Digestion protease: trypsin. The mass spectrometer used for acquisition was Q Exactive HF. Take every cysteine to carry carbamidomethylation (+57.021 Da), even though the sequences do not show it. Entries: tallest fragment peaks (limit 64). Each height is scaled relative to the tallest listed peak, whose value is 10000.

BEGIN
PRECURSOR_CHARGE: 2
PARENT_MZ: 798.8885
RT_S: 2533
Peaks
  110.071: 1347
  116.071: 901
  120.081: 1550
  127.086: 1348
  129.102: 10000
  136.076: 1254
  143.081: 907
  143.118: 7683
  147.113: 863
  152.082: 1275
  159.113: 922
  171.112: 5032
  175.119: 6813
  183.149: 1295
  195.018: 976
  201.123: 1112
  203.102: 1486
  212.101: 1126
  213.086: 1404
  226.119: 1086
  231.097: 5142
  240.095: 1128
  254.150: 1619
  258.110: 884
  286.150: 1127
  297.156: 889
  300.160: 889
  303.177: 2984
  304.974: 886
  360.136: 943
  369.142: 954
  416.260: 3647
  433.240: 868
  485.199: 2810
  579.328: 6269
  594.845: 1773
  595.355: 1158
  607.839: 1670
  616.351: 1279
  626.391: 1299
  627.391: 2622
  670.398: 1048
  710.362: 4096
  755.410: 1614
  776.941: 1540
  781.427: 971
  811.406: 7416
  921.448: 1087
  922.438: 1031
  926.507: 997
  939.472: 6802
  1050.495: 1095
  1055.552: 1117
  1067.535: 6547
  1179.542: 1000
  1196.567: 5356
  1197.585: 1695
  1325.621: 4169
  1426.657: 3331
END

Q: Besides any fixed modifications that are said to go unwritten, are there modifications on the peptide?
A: No, nothing to report.

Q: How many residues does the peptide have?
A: Residues: 13.

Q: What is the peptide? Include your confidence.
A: AVTEEQQTMYLQR
Assignment confidence: very strong, 99%

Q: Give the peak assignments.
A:
imm Y: 136.08
a2+: 143.12
b2+: 171.11
y1+: 175.12
int(VT): 201.12
int(TE-CO): 203.10
int(TE-H2O): 213.09
int(TE): 231.10
int(EQ-H2O): 240.10
b3-H2O+: 254.15
int(EQ): 258.11
y2-NH3+: 286.15
y2+: 303.18
int(TEE): 360.14
y3+: 416.26
y4+: 579.33
y5+: 710.36
y6+: 811.41
y7-H2O+: 921.45
y7-NH3+: 922.44
y7+: 939.47
y8-NH3+: 1050.50
y8+: 1067.54
y9-NH3+: 1179.54
y9+: 1196.57
y10+: 1325.62
y11+: 1426.66

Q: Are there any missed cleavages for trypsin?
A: None.

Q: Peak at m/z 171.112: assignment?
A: What appears at m/z 171.112 is b2+, namely the first 2 residues (AV), charge 1+.

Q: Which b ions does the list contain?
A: b2.